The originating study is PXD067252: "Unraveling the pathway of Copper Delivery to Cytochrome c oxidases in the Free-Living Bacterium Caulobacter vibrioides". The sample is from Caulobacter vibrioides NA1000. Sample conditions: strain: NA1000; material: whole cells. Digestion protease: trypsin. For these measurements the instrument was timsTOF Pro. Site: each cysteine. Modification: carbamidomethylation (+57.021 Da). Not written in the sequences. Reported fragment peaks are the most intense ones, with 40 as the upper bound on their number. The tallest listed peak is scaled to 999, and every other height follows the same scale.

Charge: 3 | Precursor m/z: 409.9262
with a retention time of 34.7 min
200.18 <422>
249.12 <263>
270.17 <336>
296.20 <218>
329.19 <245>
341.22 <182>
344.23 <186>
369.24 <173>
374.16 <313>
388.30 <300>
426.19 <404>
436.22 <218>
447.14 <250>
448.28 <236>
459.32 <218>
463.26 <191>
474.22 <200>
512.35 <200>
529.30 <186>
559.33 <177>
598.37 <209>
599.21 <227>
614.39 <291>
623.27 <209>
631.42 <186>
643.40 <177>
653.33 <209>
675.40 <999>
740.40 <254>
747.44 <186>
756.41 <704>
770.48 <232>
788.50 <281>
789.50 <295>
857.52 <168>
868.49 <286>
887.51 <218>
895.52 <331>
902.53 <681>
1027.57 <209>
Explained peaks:
| m/z | ion |
|---|---|
| 675.40 | y6 |
| 902.53 | y8 |
| 388.30 | y3 |
| 614.39 | prec++ |
| 788.50 | y7 |
| 770.48 | y7-H2O |
| 459.32 | y4 |
Peptide: VLINLTDAKIK [firm]
Molecular formula: C56H102N14O16; Calculated mass: 1226.7598 Da; Error: -2.5 ppm; Protein: TonB-dependent outer membrane receptor ChvT (chvT, A0A0H3CCA6); Location: 782-792; Organism: Caulobacter vibrioides; Residues whose order the peaks leave open: V1-I3, T6-D7, K9-K11